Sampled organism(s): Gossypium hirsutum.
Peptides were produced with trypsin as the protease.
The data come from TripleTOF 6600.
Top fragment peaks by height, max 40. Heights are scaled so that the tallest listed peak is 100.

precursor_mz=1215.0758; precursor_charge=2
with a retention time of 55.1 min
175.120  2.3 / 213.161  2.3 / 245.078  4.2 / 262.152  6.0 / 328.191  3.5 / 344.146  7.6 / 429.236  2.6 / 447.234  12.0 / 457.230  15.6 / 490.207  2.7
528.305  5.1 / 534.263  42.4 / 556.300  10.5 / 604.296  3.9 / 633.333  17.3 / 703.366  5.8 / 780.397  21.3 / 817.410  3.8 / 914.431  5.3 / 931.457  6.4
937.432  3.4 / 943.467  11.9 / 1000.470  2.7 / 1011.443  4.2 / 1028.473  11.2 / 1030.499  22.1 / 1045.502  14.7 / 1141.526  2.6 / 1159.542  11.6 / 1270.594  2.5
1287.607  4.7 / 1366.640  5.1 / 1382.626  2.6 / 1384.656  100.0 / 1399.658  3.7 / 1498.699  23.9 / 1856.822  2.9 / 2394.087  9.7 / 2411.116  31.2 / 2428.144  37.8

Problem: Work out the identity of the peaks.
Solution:
- 1384.656: y12
- 534.263: y5
- 1498.699: y13
- 1030.499: y9
- 780.397: y7
- 633.333: y6
- 457.230: b4
- 1045.502: b9
- 447.234: y4
- 943.467: y8
- 1159.542: y10
- 1028.473: b9-NH3
- 556.300: b5
- 344.146: VDE internal
- 931.457: b8
- 262.152: y2
- 703.366: b6
- 914.431: b8-NH3
- 528.305: a5
- 1366.640: y12-H2O
- 1287.607: y11
- 245.078: DE internal
- 817.410: b7
- 1399.658: b12
- 328.191: b3
- 937.432: y16++
- 1856.822: y16-NH3
- 490.207: FNNN internal
- 1141.526: y10-H2O
- 1382.626: b12-NH3
- 429.236: a4
- 213.161: b2
- 175.120: y1

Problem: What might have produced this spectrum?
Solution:
  LVDEVFNNNPQESYFVSGQSR (99%)

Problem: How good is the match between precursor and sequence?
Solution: Theoretical m/z 1215.0720; mass error +3.1 ppm.

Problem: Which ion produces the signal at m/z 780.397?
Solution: Ion: y7. m/z: 780.397. Corresponds to the last 7 residues (FVSGQSR), charge 1+.

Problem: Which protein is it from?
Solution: Vicilin GC72-A (LOC107929052, A0A1U8LMX7), residues 1223 to 1243 (not unique: other genes encoding it, 1).

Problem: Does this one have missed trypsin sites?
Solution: Zero.